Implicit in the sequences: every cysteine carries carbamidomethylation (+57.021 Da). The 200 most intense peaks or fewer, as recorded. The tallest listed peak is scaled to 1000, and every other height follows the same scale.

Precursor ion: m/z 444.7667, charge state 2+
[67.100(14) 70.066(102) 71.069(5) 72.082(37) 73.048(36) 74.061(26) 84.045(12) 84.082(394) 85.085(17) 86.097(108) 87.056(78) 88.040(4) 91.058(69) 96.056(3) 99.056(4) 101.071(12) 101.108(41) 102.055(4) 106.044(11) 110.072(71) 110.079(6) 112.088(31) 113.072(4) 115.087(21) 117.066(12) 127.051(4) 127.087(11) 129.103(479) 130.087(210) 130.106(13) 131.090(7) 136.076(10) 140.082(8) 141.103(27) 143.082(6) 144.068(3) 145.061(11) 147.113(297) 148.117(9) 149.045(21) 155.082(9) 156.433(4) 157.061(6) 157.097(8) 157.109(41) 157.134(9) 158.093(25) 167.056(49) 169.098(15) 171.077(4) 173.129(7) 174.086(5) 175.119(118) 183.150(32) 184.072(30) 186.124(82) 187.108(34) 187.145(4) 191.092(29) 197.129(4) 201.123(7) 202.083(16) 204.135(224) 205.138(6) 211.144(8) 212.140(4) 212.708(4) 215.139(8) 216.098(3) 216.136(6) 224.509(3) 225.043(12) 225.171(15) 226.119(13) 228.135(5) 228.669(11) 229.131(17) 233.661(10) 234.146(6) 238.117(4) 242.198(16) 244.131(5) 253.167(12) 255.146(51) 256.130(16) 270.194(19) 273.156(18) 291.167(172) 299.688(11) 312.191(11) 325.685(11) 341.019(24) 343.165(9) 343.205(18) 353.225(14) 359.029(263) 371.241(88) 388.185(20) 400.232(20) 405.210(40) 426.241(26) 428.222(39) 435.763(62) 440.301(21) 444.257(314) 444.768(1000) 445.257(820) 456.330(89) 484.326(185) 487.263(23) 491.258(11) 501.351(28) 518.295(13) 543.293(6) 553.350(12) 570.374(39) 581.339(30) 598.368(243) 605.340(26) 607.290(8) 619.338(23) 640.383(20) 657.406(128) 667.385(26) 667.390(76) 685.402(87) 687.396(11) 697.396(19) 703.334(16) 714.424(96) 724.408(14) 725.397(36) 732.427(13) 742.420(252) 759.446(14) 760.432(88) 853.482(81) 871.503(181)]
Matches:
1. RITINSGK [99%]
Modified residues: none | Elemental formula: C37H69N13O12 | Precursor error: -0.0 ppm | Share of listed intensity explained: 61% | Bonds covered: 7 of 7 | Order not shown by the fragments: none
Marked peaks: [(147.113, "y1"), (204.135, "y2"), (291.167, "y3"), (405.210, "y4"), (518.295, "y5"), (619.338, "y6"), (732.427, "y7"), (270.194, "b2"), (371.241, "b3"), (484.326, "b4"), (598.368, "b5"), (299.688, "b5^2"), (685.402, "b6"), (343.205, "b6^2"), (742.420, "b7"), (129.103, "y1-H2O"), (130.087, "y1-NH3"), (186.124, "y2-H2O"), (187.108, "y2-NH3"), (273.156, "y3-H2O"), (388.185, "y4-NH3"), (253.167, "b2-NH3"), (233.661, "b4-H2O^2"), (581.339, "b5-NH3"), (667.390, "b6-H2O"), (724.408, "b7-H2O"), (725.397, "b7-NH3"), (242.198, "a2"), (456.330, "a4"), (570.374, "a5"), (657.406, "a6"), (714.424, "a7"), (435.763, "precursor-H2O^2"), (444.768, "precursor^2"), (117.066, "internal SG-CO"), (127.051, "internal SG-H2O"), (145.061, "internal SG"), (174.086, "internal NS-CO"), (184.072, "internal NS-H2O"), (187.145, "internal IT-CO"), (197.129, "internal IT-H2O"), (202.083, "internal NS"), (215.139, "internal IT"), (228.135, "internal IN"), (74.061, "Imm-T"), (84.082, "Imm-K-NH3"), (86.097, "Imm-L/I"), (87.056, "Imm-N"), (101.108, "Imm-K"), (112.088, "Imm-R-NH3"), (85.085, "Imm-K-NH3+i"), (130.106, "y1-H2O+i"), (131.090, "y1-NH3+i"), (148.117, "y1+i"), (205.138, "y2+i")]

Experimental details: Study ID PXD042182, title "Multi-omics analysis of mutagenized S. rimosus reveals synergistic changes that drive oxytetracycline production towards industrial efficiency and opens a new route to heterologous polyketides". The sample analysed here came from Streptomyces rimosus subsp. rimosus. Conditions of this sample: material: cells. Cleaved with trypsin. Instrument of acquisition: Q Exactive HF. The software merged each recognised isotope cluster into one peak at charge 1.